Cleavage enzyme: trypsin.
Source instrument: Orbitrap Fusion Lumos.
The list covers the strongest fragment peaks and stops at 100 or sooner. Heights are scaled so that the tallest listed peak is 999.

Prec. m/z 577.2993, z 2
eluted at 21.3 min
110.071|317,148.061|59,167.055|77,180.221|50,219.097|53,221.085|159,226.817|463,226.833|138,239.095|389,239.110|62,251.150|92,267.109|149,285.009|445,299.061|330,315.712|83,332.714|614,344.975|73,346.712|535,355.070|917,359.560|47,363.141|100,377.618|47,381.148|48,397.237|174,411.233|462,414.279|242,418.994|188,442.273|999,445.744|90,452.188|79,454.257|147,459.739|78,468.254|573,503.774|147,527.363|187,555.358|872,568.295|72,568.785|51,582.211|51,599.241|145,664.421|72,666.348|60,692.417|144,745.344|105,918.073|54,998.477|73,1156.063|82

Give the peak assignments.
148.061: y1+ +E, 219.097: y2+ +A, 599.241: y5+ +HEN, 442.273: b1+ +[TMTpro]-H, 555.358: b2+ +I, 692.417: b3+ +H, 411.233: b4++ +E, 468.254: b5++ +N, 503.774: b6++ +A, 582.211: y5-NH3+, 459.739: b5-NH3++, 414.279: a1+, 527.363: a2+, 664.421: a3+, 568.295: precursor-H2O++, 568.785: precursor-NH3++, 251.150: internal-IH, 267.109: internal-HE, 452.188: internal-HENA, 110.071: imm(H)

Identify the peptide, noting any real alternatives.
1) [TMTpro]-HIHENAE	high, 98%

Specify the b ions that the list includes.
b1, b2, b3, b4, b5 and b6.

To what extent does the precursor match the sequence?
Calculated m/z 577.2997 implies an error of -0.7 ppm.

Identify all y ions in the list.
y1, y2 and y5.

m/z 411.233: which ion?
m/z 411.233 is labelled b4++, which refers to the first 4 residues (HIHE), charge 2+.